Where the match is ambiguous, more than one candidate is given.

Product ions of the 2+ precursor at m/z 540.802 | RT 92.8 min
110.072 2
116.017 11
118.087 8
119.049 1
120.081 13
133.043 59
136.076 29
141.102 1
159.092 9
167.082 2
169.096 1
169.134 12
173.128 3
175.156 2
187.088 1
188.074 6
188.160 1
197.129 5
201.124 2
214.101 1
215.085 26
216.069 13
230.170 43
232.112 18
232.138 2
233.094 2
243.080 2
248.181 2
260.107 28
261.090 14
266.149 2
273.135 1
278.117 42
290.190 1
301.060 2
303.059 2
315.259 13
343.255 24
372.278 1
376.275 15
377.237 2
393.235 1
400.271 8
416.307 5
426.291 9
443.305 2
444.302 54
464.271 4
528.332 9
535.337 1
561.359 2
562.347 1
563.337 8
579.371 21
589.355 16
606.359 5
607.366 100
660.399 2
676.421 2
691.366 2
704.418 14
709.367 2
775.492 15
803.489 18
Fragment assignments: 118.09 y1+ +V; 278.12 y2+ +C[Carbamidomethyl]; 343.26 b1+ +[TMT6plex]-L; 444.30 b2+ +T; 607.37 b3+ +Y; 704.42 b4+ +P; 803.49 b5+ +V; 260.11 y2-H2O+; 426.29 b2-H2O+; 589.36 b3-H2O+; 315.26 a1+; 416.31 a2+; 579.37 a3+; 676.42 a4+; 775.49 a5+; 169.13 int PV-CO; 197.13 int PV; 133.04 immonium C(cam); 136.08 immonium Y; 230.17 tag ion
Candidate: [TMT6plex]-LTYPVC[Carbamidomethyl]V
Probability correct: 99%
Mods: a TMT 6/10/11-plex tag on the N-terminus and carbamidomethylation on C6
Formula: C47[13C]4H82N9[15N]O13S
Monoisotopic mass: 1079.5888 Da
Backbone bonds with an ion: 6 of 6
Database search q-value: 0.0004
Species: Felis catus
Specificity: one end was not made by the enzyme

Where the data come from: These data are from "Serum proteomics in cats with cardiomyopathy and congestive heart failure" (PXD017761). The specimen is from Felis catus. Sample conditions: material: serum. Proteolytic enzyme: trypsin. Instrument used: Q Exactive.